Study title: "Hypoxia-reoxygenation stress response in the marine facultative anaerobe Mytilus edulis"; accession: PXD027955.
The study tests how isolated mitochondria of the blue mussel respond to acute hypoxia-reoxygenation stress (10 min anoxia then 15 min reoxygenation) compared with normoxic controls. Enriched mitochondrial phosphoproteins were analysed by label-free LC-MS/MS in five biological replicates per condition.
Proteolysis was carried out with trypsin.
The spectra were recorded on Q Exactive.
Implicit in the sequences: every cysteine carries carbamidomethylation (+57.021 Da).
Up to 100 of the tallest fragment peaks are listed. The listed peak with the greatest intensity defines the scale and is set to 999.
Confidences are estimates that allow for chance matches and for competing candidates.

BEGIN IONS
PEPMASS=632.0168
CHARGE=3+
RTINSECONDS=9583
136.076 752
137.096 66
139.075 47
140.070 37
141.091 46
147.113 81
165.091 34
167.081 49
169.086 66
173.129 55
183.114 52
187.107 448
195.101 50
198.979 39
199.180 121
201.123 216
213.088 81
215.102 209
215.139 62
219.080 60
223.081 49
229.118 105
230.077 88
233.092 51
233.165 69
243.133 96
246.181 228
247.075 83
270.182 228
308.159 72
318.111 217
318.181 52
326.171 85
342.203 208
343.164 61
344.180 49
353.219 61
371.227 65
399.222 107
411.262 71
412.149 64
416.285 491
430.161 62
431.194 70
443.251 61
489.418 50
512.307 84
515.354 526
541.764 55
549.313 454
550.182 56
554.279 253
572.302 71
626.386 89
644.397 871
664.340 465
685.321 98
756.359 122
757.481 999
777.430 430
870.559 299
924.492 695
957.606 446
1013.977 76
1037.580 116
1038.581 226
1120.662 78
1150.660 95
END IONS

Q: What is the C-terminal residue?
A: Lysine, i.e. K.

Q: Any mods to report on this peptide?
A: None.

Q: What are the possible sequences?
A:
* ETLIDMAYSLIEVGLVK | 90%

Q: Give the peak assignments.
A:
136.076: imm(Y)
147.113: y(1)
173.129: internal SL-CO
183.114: internal SL-H2O
201.123: internal SL
213.088: b(2)-H2O
215.139: internal TL
219.080: internal DM-CO
229.118: internal ID
243.133: internal IE
246.181: y(2)
247.075: internal DM
270.182: internal VGL
318.111: internal DMA
326.171: b(3)-H2O
342.203: internal LID
344.180: b(3)
399.222: internal IEVG
416.285: y(4)
431.194: internal IDMA
443.251: internal TLID
515.354: y(5)
554.279: b(5)-H2O
626.386: y(6)-H2O
644.397: y(6)
685.321: b(6)-H2O
756.359: b(7)-H2O
757.481: y(7)
870.559: y(8)
957.606: y(9)
1120.662: y(10)
Likely interfering peptide: DVEGQDVLLFIDNIFR (3+), giving b(2) 215.102, y(4) 549.313, y(5) 664.340, y(6) 777.430, y(7) 924.492, y(8) 1037.580, y(9) 1150.660